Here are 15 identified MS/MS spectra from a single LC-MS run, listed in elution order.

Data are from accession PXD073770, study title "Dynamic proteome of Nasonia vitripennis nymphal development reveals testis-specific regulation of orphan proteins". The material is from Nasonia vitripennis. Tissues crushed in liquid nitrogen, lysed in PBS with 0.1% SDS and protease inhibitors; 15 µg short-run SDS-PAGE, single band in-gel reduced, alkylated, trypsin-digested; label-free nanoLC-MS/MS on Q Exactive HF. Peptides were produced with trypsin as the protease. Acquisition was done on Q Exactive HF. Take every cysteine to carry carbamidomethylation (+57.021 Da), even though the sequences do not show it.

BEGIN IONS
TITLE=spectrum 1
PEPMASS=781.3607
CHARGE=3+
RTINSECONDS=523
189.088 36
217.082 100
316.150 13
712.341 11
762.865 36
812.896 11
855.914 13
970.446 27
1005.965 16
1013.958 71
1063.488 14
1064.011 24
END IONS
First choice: SEVSNDSVTSNSSNASNKKGDSK (very likely, 90%)
Annotation: a2 = 189.088 | b2 = 217.082 | b3 = 316.150 | y14^2 = 712.341 | y15^2 = 762.865 | y17^2 = 855.914 | y19^2 = 970.446 | y20^2 = 1013.958 | y21^2 = 1063.488

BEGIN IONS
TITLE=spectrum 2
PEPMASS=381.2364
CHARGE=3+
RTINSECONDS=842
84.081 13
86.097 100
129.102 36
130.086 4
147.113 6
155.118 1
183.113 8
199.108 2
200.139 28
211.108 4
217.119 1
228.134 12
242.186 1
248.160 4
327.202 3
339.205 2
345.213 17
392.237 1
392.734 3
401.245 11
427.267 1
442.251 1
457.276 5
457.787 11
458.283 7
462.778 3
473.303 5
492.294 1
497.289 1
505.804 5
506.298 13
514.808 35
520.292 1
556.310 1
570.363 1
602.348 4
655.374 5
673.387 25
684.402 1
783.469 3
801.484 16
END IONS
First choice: INIKAEKPTK (near certain, 99%)
Annotation: immonium K-NH3 = 84.081 | immonium L/I = 86.097 | y1-H2O = 129.102 | y1-NH3 = 130.086 | y1 = 147.113 | internal-PT = 199.108 | a2 = 200.139 | b2-NH3 = 211.108 | b2 = 228.134 | internal-IK = 242.186 | y2 = 248.160 | y3-H2O = 327.202 | y3 = 345.213 | y7-H2O^2 = 392.237 | y7-NH3^2 = 392.734 | y7^2 = 401.245 | internal-NIKA = 427.267 | internal-KAEK = 457.276 | y8^2 = 457.787 | y4 = 473.303 | y9-H2O^2 = 505.804 | y9-NH3^2 = 506.298 | y9^2 = 514.808 | y5 = 602.348 | y6-H2O = 655.374 | y6 = 673.387 | y7-H2O = 783.469 | y7 = 801.484

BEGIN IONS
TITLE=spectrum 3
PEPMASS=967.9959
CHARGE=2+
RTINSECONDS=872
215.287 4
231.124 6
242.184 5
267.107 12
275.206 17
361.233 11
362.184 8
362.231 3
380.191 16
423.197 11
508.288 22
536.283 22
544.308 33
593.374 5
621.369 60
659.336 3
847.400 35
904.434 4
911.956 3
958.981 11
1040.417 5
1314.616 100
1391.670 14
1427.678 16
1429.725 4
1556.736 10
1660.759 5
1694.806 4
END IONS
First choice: IKHEIPAEQTEDGPDKK (very likely, 90%)
Annotation: b2 = 242.184 | internal-HE = 267.107 | y2 = 275.206 | b3-H2O = 361.233 | internal-HEI-H2O = 362.184 | internal-HEI = 380.191 | b4 = 508.288 | y5 = 544.308 | a5 = 593.374 | b5 = 621.369 | y6 = 659.336 | y15^2 = 847.400 | precursor-H2O^2 = 958.981 | y12 = 1314.616 | b12 = 1391.670 | y13 = 1427.678 | y14 = 1556.736 | b15 = 1660.759

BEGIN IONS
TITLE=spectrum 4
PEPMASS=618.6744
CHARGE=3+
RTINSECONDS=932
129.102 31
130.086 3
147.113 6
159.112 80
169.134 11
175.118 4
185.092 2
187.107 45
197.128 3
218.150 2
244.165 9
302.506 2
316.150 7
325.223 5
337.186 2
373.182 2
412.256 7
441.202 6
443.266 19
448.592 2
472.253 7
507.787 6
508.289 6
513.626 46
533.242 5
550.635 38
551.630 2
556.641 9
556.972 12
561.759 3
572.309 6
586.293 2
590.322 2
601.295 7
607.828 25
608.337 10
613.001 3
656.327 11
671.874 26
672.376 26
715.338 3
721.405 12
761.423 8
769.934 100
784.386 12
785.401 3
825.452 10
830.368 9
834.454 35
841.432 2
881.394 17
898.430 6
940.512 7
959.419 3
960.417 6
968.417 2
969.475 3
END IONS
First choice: SVEPVKAEEKPERVTR (near certain, 99%)
Annotation: a2 = 159.112 | internal-PV-CO = 169.134 | y1 = 175.118 | b2 = 187.107 | internal-PV = 197.128 | b3 = 316.150 | internal-PVK = 325.223 | y7^2 = 443.266 | y8^2 = 507.787 | y8^2 13C = 508.289 | y13^3 = 513.626 | y14^3 = 556.641 | y14^3 13C = 556.972 | y9^2 = 572.309 | y10^2 = 607.828 | precursor-NH3^3 = 613.001 | y11^2 = 671.874 | y11^2 13C = 672.376 | y12^2 = 721.405 | y13-NH3^2 = 761.423 | y13^2 = 769.934 | y14-H2O^2 = 825.452 | y14^2 = 834.454

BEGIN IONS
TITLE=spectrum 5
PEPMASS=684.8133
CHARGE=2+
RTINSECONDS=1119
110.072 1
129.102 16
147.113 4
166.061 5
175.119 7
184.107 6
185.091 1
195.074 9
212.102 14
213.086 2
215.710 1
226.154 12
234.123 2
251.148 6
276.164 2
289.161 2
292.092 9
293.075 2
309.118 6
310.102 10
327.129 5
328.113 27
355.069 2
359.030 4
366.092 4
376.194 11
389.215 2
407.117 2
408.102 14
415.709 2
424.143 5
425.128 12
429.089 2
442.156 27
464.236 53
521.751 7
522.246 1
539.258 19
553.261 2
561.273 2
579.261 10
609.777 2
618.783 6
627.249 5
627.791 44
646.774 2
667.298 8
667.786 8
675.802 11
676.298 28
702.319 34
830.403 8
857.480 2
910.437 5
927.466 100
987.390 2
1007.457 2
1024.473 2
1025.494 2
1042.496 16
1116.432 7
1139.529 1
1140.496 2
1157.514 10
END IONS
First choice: NPDDPKYYSNR (near certain, 99%)
Annotation: y1 = 175.119 | a2 = 184.107 | internal-PD-CO = 185.091 | b2-NH3 = 195.074 | b2 = 212.102 | internal-PD = 213.086 | internal-PK = 226.154 | y2 = 289.161 | b3-H2O = 309.118 | b3-NH3 = 310.102 | b3 = 327.129 | internal-PDD = 328.113 | y3 = 376.194 | internal-PKY = 389.215 | y6^2 = 415.709 | b4-H2O = 424.143 | b4-NH3 = 425.128 | b4 = 442.156 | y7^2 = 464.236 | y8^2 = 521.751 | y4 = 539.258 | internal-PDDPK = 553.261 | y9^2 = 579.261 | y10-H2O^2 = 618.783 | y10^2 = 627.791 | b6 = 667.298 | precursor-H2O^2 = 675.802 | precursor-NH3^2 = 676.298 | y5 = 702.319 | y6 = 830.403 | y7-NH3 = 910.437 | y7 = 927.466 | y8-H2O = 1024.473 | y8 = 1042.496 | y9-NH3 = 1140.496 | y9 = 1157.514

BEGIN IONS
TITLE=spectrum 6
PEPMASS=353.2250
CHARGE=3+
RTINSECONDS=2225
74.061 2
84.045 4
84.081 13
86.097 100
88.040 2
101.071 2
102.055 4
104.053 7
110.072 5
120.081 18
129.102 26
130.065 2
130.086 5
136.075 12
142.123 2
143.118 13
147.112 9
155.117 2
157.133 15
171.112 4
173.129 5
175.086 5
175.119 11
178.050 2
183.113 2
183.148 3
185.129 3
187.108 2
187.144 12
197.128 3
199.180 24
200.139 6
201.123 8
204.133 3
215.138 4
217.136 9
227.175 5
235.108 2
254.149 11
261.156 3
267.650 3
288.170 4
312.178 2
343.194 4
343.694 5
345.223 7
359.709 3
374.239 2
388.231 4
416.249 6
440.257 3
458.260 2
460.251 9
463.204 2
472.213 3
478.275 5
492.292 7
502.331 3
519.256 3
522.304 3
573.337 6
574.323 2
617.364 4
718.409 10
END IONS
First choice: LILTDKLNK (near certain, 99%)
Annotation: y1^2 = 74.061 | immonium K-NH3 = 84.081 | immonium L/I = 86.097 | immonium D = 88.040 | y1-H2O = 129.102 | y1-NH3 = 130.086 | y1 = 147.112 | a2 = 199.180 | b2 = 227.175 | y2 = 261.156 | y6^2 = 359.709 | y3 = 374.239 | y7^2 = 416.249 | internal-LTDK = 458.260 | y4 = 502.331 | y5 = 617.364 | y6 = 718.409

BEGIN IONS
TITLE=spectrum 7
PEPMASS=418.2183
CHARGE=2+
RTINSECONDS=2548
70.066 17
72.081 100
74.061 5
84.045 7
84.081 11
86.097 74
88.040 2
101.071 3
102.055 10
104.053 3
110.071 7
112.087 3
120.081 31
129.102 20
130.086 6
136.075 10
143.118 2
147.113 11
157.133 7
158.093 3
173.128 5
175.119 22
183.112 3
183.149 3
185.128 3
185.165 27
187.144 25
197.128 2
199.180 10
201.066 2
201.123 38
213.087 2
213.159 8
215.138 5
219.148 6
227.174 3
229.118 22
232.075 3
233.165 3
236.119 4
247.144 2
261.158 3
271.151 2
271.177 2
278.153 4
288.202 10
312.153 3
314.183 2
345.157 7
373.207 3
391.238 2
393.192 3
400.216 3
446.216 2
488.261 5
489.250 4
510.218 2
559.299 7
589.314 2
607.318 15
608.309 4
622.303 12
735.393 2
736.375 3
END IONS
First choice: VESMTLR (very likely, 90%)
Annotation: immonium V = 72.081 | immonium T = 74.061 | immonium E-H2O = 84.045 | immonium L/I = 86.097 | immonium E = 102.055 | immonium M = 104.053 | immonium R-NH3 = 112.087 | y1-NH3 = 158.093 | y1 = 175.119 | internal-TL-CO = 187.144 | internal-TL-H2O = 197.128 | a2 = 201.123 | internal-TL = 215.138 | b2 = 229.118 | y2-NH3 = 271.177 | y2 = 288.202 | y5-H2O = 589.314 | y5 = 607.318

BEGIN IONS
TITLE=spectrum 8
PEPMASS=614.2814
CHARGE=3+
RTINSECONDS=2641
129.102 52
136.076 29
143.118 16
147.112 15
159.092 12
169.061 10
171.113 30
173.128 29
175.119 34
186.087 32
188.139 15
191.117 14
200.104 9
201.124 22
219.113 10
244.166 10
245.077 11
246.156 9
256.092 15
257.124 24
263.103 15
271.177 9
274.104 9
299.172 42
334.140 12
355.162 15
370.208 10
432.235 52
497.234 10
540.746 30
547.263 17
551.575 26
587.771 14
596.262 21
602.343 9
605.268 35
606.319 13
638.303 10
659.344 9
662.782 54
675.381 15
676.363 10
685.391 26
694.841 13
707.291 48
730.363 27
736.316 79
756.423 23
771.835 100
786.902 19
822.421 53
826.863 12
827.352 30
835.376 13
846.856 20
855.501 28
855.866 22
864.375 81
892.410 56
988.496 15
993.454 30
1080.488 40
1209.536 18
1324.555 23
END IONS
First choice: LGQAFDESTGKCDWAR (near certain, 99%)
Annotation: a2 = 143.118 | immonium W = 159.092 | b2 = 171.113 | y1 = 175.119 | internal-GQ = 186.087 | internal-AF-CO = 191.117 | internal-QA = 200.104 | internal-AF = 219.113 | internal-DE = 245.077 | y2 = 246.156 | internal-GQA = 257.124 | internal-FD = 263.103 | a3 = 271.177 | b3 = 299.172 | internal-AFD = 334.140 | b4 = 370.208 | y3 = 432.235 | y8^2 = 497.234 | y9^2 = 540.746 | y4 = 547.263 | y10-H2O^2 = 596.262 | y10^2 = 605.268 | y11^2 = 662.782 | y5 = 707.291 | y12^2 = 736.316 | y13^2 = 771.835 | y14-H2O^2 = 826.863 | y14-NH3^2 = 827.352 | y15-NH3^2 = 855.866 | y15^2 = 864.375 | y7 = 892.410 | y8 = 993.454 | y9 = 1080.488 | y10 = 1209.536 | y11 = 1324.555

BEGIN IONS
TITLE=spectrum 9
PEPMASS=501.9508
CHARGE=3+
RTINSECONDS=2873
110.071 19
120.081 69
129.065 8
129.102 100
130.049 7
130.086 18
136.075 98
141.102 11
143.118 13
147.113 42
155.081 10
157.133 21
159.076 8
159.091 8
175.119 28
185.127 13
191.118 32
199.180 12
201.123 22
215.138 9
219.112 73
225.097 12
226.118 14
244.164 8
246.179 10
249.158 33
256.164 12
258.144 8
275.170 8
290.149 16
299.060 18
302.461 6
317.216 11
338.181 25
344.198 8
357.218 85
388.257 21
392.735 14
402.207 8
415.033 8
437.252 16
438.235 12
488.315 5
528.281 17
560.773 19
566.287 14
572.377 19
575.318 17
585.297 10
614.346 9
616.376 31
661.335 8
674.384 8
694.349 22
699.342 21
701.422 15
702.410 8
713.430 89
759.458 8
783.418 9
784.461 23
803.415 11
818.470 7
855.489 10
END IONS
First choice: YIKPTAEEALAAVK (near certain, 99%)
Annotation: y1-H2O = 129.102 | y1-NH3 = 130.086 | immonium Y = 136.075 | y1 = 147.113 | y2 = 246.179 | a2 = 249.158 | internal-ALA = 256.164 | y3 = 317.216 | y4 = 388.257 | y6 = 572.377 | y12^2 = 614.346 | b6 = 674.384 | y7 = 701.422 | b7 = 803.415
Probable co-eluting peptide: SHLVEQINFYQK (3+), giving b2 = 225.097 | y2 = 275.170 | b3 = 338.181 | b4 = 437.252 | y3 = 438.235 | b5 = 566.287 | y4 = 585.297 | b6 = 694.349 | y5 = 699.342

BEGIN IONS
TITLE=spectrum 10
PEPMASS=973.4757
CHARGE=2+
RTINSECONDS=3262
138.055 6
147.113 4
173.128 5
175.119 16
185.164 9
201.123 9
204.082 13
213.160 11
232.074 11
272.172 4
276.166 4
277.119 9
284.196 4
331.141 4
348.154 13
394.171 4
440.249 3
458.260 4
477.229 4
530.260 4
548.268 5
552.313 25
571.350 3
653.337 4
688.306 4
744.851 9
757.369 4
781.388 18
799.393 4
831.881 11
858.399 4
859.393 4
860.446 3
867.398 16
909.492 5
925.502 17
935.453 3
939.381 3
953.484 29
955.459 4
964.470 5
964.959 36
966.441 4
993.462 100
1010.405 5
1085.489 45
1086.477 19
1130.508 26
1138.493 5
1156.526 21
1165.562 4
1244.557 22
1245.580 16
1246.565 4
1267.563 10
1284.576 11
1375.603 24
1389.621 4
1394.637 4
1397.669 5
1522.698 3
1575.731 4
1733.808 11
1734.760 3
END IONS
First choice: LVASSLMNHPDNDYLTR (near certain, 99%)
Annotation: internal-SL-CO = 173.128 | y1 = 175.119 | a2 = 185.164 | internal-SL = 201.123 | b2 = 213.160 | y2 = 276.166 | b3 = 284.196 | b5-H2O = 440.249 | b5 = 458.260 | y4 = 552.313 | b6 = 571.350 | y11^2 = 688.306 | y12^2 = 744.851 | y6 = 781.388 | b8-NH3 = 799.393 | y14^2 = 831.881 | y15-H2O^2 = 858.399 | y15^2 = 867.398 | b9 = 953.484 | precursor-H2O^2 = 964.470 | precursor-NH3^2 = 964.959 | y8 = 993.462 | b11 = 1165.562 | y10 = 1244.557 | y11 = 1375.603 | b13 = 1394.637 | y13 = 1575.731

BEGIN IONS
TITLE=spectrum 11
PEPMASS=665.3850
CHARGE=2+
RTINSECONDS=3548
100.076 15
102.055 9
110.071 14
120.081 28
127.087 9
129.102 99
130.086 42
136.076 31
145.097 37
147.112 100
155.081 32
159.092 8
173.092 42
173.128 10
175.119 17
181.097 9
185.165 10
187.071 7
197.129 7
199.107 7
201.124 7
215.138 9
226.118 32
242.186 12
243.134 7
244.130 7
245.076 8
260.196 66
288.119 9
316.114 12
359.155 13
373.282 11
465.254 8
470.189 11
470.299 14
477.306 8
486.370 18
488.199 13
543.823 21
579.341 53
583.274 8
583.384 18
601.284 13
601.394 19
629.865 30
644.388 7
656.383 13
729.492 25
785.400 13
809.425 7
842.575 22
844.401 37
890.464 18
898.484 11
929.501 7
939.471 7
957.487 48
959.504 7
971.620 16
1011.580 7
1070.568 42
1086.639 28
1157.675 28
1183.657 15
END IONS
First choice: ATADELKDIIIK (near certain, 99%)
Annotation: immonium E = 102.055 | y1-H2O = 129.102 | y1-NH3 = 130.086 | a2 = 145.097 | y1 = 147.112 | b2-H2O = 155.081 | b2 = 173.092 | internal-AD = 187.071 | internal-EL-CO = 215.138 | b3-H2O = 226.118 | y2-H2O = 242.186 | internal-EL = 243.134 | b3 = 244.130 | internal-DE = 245.076 | y2 = 260.196 | internal-TAD = 288.119 | internal-ADE = 316.114 | b4 = 359.155 | y3 = 373.282 | b5-H2O = 470.189 | internal-LKDI = 470.299 | y8-H2O^2 = 477.306 | y4 = 486.370 | b5 = 488.199 | y9^2 = 543.823 | y10^2 = 579.341 | b6-H2O = 583.274 | y5-H2O = 583.384 | b6 = 601.284 | y5 = 601.394 | y11^2 = 629.865 | precursor-H2O^2 = 656.383 | y6 = 729.492 | y7 = 842.575 | b8 = 844.401 | b9-H2O = 939.471 | b9 = 957.487 | y8 = 971.620 | b10 = 1070.568 | y9 = 1086.639 | y10 = 1157.675 | b11 = 1183.657

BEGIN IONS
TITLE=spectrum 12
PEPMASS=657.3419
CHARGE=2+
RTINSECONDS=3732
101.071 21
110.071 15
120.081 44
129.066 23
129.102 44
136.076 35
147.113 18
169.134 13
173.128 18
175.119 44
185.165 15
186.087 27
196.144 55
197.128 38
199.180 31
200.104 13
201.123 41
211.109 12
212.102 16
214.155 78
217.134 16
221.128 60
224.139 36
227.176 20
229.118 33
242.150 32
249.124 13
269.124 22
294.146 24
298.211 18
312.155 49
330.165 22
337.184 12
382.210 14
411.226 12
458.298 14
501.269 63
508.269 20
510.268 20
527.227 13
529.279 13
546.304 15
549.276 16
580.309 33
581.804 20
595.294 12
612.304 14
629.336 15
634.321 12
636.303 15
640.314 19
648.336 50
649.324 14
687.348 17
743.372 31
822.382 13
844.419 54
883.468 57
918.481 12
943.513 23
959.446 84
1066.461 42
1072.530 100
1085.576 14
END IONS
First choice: QIIDTYYLER (near certain, 99%)
Annotation: a1 = 101.071 | immonium Y = 136.076 | y1 = 175.119 | a2 = 214.155 | b2-H2O = 224.139 | b2 = 242.150 | internal-IDT-H2O = 312.155 | internal-IDT = 330.165 | y4 = 580.309 | precursor-H2O^2 = 648.336 | y5 = 743.372 | y6 = 844.419 | y7 = 959.446 | y8 = 1072.530

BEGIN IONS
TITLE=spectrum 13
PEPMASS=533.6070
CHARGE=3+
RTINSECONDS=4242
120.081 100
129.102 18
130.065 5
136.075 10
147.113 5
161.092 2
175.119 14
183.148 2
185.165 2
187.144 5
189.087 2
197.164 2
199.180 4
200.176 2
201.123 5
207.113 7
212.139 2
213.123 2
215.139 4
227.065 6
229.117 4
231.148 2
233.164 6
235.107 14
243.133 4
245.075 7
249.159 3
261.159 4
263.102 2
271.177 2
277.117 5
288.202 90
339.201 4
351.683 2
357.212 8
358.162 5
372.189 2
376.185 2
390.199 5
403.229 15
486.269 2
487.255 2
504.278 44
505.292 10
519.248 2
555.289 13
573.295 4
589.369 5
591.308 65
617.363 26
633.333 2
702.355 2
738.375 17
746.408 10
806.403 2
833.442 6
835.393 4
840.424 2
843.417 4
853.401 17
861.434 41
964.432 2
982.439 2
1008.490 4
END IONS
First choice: KVEFLEDFSTDIR (near certain, 99%)
Annotation: immonium F = 120.081 | internal-ST-CO = 161.092 | y1 = 175.119 | internal-ST = 189.087 | a2 = 200.176 | internal-VE-CO = 201.123 | internal-FS-CO = 207.113 | internal-LE-CO = 215.139 | internal-ED-H2O = 227.065 | internal-VE = 229.117 | internal-FL-CO = 233.164 | internal-FS = 235.107 | internal-LE = 243.133 | internal-ED = 245.075 | internal-FL = 261.159 | internal-DF = 263.102 | y2-NH3 = 271.177 | internal-EF = 277.117 | y2 = 288.202 | b3-H2O = 339.201 | b3 = 357.212 | internal-LED = 358.162 | internal-EFL-H2O = 372.189 | internal-VEF = 376.185 | internal-EFL = 390.199 | y3 = 403.229 | b4-H2O = 486.269 | b4-NH3 = 487.255 | b4 = 504.278 | y5-H2O = 573.295 | a5 = 589.369 | y5 = 591.308 | b5 = 617.363 | y6 = 738.375 | b6 = 746.408 | a7 = 833.442 | y7-H2O = 835.393 | b7-H2O = 843.417 | y7 = 853.401 | b7 = 861.434 | y8-H2O = 964.432 | y8 = 982.439

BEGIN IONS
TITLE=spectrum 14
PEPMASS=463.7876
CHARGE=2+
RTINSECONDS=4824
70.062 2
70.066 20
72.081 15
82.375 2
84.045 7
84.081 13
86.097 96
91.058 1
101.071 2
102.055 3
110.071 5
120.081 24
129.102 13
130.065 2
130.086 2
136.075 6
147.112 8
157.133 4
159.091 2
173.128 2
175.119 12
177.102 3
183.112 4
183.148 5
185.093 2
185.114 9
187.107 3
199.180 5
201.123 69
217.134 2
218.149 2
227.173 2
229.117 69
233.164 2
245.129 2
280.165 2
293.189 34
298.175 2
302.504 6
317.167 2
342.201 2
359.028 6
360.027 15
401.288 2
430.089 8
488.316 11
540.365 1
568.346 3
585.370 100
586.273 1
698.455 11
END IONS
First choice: DLLPSILR (near certain, 98%)
Annotation: immonium P = 70.066 | immonium L/I = 86.097 | y1 = 175.119 | internal-PS = 185.093 | internal-LL-CO = 199.180 | a2 = 201.123 | internal-LL = 227.173 | b2 = 229.117 | internal-LPS-H2O = 280.165 | y5^2 = 293.189 | internal-LPS = 298.175 | b3 = 342.201 | y3 = 401.288 | y4 = 488.316 | y5-NH3 = 568.346 | y5 = 585.370 | y6 = 698.455

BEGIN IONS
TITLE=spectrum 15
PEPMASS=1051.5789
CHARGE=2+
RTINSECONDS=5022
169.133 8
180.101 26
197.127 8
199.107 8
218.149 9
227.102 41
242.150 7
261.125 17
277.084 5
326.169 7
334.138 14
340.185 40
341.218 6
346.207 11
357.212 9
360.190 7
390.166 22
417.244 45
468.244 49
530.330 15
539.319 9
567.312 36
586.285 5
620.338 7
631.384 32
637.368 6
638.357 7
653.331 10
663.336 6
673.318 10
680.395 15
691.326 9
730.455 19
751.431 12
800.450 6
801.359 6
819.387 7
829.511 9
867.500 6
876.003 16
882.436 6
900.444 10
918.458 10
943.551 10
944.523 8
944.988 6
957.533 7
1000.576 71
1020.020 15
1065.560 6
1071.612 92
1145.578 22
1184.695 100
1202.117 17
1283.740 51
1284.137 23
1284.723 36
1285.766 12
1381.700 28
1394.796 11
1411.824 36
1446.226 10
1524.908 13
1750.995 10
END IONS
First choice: STYPELQVIAGNVVTIAQAK (near certain, 99%)
Annotation: internal-PE-CO = 199.107 | y2 = 218.149 | internal-PE = 227.102 | internal-LQ = 242.150 | b3-H2O = 334.138 | internal-PEL = 340.185 | internal-LQV = 341.218 | y3 = 346.207 | internal-YPE = 390.166 | y4 = 417.244 | internal-PELQ = 468.244 | y5 = 530.330 | internal-PELQV = 567.312 | a6 = 663.336 | b6-H2O = 673.318 | internal-PELQVI = 680.395 | b6 = 691.326 | b7 = 819.387 | y8 = 829.511 | y17-NH3^2 = 867.500 | y17^2 = 876.003 | b8-H2O = 900.444 | b8 = 918.458 | y9 = 943.551 | y18^2 = 957.533 | y10 = 1000.576 | y11 = 1071.612 | y12 = 1184.695 | y14-NH3 = 1394.796 | y14 = 1411.824 | y15 = 1524.908 | y17 = 1750.995